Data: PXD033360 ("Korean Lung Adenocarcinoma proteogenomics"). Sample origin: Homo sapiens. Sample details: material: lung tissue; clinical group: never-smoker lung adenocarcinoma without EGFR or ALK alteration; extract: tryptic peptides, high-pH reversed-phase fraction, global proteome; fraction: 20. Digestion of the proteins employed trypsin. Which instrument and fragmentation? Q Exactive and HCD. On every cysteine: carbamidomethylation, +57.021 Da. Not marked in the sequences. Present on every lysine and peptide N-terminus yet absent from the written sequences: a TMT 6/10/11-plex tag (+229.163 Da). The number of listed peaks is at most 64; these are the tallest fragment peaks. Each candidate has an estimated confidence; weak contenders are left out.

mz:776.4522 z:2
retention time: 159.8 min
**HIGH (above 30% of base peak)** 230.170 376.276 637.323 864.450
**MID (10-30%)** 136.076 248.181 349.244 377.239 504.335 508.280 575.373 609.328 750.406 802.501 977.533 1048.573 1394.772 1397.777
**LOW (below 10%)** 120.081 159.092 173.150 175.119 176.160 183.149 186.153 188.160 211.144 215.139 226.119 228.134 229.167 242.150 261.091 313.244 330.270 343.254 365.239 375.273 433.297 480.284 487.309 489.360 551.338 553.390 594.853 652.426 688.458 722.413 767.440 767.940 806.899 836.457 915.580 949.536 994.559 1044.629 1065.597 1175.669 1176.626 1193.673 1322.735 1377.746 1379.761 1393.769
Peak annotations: 120.081 is immonium F, 228.134 is internal LN, 230.170 is cleaved tag, 261.091 is internal ME, 349.244 is a1, 376.276 is y1, 377.239 is b1, 480.284 is a2, 487.309 is y2-NH3, 504.335 is y2, 508.280 is b2, 575.373 is y3, 609.328 is a3, 637.323 is b3, 688.458 is y4, 722.413 is a4, 750.406 is b4, 767.440 is precursor-H2O++, 767.940 is precursor-NH3++, 802.501 is y5, 836.457 is a5, 864.450 is b5, 915.580 is y6, 949.536 is a6, 977.533 is b6, 1044.629 is y7, 1048.573 is b7, 1175.669 is y8, 1176.626 is b8
First choice: FMELNLAQK (99%)
PTMs: only the fixed ones | Calculated monoisotopic mass: 1550.8896 Da | Backbone bonds with an ion: 8 of 8 | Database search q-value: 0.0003 | Neutral mass: 1550.890 Da | Order taken from the database: none